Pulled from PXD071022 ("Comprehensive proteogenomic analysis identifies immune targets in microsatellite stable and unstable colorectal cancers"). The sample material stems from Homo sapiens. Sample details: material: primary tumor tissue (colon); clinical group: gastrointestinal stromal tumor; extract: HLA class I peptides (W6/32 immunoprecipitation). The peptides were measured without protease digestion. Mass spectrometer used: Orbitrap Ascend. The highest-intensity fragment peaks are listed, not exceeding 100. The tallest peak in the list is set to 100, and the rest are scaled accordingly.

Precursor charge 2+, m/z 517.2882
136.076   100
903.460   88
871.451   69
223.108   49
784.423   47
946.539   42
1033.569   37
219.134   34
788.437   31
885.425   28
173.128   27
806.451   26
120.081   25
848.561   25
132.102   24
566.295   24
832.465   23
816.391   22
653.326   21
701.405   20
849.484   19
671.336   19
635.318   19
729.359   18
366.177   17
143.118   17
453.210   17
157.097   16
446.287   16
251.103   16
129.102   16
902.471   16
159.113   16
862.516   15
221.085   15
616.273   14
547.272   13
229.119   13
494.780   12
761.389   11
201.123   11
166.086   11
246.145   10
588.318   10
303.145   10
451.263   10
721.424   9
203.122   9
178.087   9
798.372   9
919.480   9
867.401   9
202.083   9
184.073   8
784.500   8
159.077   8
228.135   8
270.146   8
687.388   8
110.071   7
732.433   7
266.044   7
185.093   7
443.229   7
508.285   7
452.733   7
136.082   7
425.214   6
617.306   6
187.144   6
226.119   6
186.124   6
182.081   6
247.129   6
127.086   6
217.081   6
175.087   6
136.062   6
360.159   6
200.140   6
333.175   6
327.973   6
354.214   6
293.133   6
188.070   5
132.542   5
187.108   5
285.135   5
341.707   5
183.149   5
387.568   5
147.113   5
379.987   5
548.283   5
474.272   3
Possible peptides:
  SPQKFLSNL (99%)
Modifications: none | Formula: C47H76N12O14 | Explained intensity: 23% | Protein match: Microcephalin (MCPH1, Q8NEM0) | Residues whose order the peaks leave open: K4-F5
Peak assignments: 120.081 is imm(F) | 132.102 is y1 | 157.097 is a2 | 185.093 is b2 | 228.135 is y2-H2O | 229.119 is y2-NH3 | 246.145 is y2 | 333.175 is y3 | 443.229 is b8-NH3²⁺ | 508.285 is prec-H2O²⁺ | 588.318 is b5 | 701.405 is b6 | 721.424 is y6 | 788.437 is b7 | 832.465 is y7-NH3 | 849.484 is y7 | 902.471 is b8 | 946.539 is y8 | 1033.569 is prec
Another precursor seems to contribute: YSLDHISSL (2+, m/z 517.76): 219.134 is y2 | 251.103 is b2 | 616.273 is b5 | 671.336 is y6 | 729.359 is b6 | 784.423 is y7 | 816.391 is b7 | 871.451 is y8